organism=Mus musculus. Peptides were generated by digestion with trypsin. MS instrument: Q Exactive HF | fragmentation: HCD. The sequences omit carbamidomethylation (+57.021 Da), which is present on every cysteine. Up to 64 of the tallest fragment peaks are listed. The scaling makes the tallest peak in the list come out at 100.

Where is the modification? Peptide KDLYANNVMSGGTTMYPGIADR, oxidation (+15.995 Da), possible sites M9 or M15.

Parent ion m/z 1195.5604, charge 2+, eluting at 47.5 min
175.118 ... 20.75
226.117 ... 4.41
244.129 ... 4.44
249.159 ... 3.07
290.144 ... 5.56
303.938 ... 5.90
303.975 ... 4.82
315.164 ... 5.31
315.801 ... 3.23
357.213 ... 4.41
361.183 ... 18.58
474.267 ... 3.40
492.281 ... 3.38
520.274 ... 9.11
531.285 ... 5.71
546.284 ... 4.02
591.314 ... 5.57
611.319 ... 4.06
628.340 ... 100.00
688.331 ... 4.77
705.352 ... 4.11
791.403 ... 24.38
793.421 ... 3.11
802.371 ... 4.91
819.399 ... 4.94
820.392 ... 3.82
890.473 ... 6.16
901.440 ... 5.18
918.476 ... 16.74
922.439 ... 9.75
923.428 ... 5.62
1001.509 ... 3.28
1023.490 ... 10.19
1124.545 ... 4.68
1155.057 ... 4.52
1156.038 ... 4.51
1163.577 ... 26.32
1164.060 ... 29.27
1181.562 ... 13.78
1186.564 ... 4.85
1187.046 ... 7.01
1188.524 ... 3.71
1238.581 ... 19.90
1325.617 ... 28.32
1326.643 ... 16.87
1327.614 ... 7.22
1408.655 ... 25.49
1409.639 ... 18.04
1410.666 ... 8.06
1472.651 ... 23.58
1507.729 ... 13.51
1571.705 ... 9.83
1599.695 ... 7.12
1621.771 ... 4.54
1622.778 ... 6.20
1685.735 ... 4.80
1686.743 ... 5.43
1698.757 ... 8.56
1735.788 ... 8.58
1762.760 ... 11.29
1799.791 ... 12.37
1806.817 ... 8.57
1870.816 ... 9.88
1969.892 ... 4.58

The residue carrying it is M9: KDLYANNVM[+15.9949]SGGTTMYPGIADR. Supporting ion data: y11 at 1181.562, y12 at 1238.581 and y13 at 1325.617. Fit: M9, not M15.

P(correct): 99%
Interpreted peaks:
y1: 175.118
b2-H2O: 226.117
b2: 244.129
y2: 290.144
b3: 357.213
y3: 361.183
y4: 474.267
a4: 492.281
b4: 520.274
y5: 531.285
b5: 591.314
y6-NH3: 611.319
y6: 628.340
b6-NH3: 688.331
b6: 705.352
y7: 791.403
b7-NH3: 802.371
b7: 819.399
a8: 890.473
b8-NH3: 901.440
b8: 918.476
y8: 922.439
b9-CH4SO: 1001.509
y9: 1023.490
y10: 1124.545
y11: 1181.562
precursor-H2O++: 1186.564
precursor-NH3++: 1187.046
y12: 1238.581
y13: 1325.617
y14-CH4SO: 1408.655
y14: 1472.651
y15: 1571.705
b15: 1599.695
y16-CH4SO: 1621.771
y16-CH4SO isotope: 1622.778
y16: 1685.735
y16 isotope: 1686.743
b16: 1762.760
y17: 1799.791
y18: 1870.816
y19-CH4SO: 1969.892